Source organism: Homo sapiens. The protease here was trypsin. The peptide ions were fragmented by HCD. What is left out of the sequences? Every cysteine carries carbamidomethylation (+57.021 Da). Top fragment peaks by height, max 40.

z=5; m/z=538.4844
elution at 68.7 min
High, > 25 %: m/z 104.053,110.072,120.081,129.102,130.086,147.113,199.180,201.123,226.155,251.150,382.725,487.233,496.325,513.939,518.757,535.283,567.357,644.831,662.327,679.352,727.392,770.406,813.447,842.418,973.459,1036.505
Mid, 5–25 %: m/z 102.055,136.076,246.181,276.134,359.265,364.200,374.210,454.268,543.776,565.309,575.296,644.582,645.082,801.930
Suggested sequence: LHKGENIEDIPKEVLMDCAHLVK
Probability correct: 0.99
PTMs: only the fixed ones
Molecular formula: C117H194N32O36S2
Precursor mass error: +3.0 ppm
Explained intensity: 75%
Backbone bonds with an ion: 14 of 22
Residues whose order the peaks leave open: L1-H2, K3-E5, I7-D9, P11-V14
Fragment annotation: 129.102 = y1-H2O, 518.757 = b9^2, 842.418 = y7, 226.155 = internal-PK, 110.072 = imm H, 251.150 = b2, 147.113 = y1, 567.357 = y5, 770.406 = y13^2, 973.459 = y8, 130.086 = y1-NH3, 104.053 = imm M, 679.352 = b6, 513.939 = y13^3, 727.392 = y6, 487.233 = y8^2, 1036.505 = b9, 662.327 = b6-NH3, 496.325 = y4, 246.181 = y2, 364.200 = y6^2, 565.309 = b5, 543.776 = y9^2, 575.296 = b10^2, 801.930 = b14^2, 102.055 = imm E, 454.268 = internal-DIPK, 359.265 = y3